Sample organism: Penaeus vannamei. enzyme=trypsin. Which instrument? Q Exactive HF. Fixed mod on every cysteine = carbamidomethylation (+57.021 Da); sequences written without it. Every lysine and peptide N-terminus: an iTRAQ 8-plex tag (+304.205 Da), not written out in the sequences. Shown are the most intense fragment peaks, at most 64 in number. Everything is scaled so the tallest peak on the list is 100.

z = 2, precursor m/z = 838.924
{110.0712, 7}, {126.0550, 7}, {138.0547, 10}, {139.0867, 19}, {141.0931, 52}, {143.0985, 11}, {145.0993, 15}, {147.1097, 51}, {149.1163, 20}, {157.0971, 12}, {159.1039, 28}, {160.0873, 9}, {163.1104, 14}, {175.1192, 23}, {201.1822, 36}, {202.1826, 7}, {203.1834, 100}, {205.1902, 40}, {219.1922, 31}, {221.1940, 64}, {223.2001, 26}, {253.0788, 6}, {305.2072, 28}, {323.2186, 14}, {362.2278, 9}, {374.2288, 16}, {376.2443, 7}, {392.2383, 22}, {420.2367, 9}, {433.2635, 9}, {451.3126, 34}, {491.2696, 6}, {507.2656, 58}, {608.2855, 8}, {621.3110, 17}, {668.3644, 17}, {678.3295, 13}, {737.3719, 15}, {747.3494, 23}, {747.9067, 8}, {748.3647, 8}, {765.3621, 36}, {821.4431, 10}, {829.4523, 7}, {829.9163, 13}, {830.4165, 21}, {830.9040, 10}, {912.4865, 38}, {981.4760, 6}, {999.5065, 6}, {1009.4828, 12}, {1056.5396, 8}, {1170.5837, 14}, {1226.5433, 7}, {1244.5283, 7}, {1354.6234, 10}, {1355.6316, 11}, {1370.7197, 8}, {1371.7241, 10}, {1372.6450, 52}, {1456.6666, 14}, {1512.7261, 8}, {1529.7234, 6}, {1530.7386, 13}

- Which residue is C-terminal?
  K, that is, lysine.

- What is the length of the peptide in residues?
  Residue count: 10.

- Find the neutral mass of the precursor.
  Subtract 1.00728 from the m/z and multiply the result by 2: 1675.833 Da.

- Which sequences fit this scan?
  SDNGSPFGCK (prob. 99%)

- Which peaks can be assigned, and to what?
  392.2383: b1, 451.3126: y1, 507.2656: b2, 621.3110: b3, 668.3644: y3, 678.3295: b4, 737.3719: a5, 747.3494: b5-H2O, 765.3621: b5, 829.9163: p-H2O^2, 830.4165: p-NH3^2, 912.4865: y5, 999.5065: y6, 1009.4828: b7, 1056.5396: y7, 1170.5837: y8, 1226.5433: b9

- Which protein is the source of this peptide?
  Carboxypeptidase B (Q20AS8), residues 115 to 124 (not unique: other genes encoding it, 1).

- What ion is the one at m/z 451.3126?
  m/z 451.3126: y1, the last residue (K), charge 1+.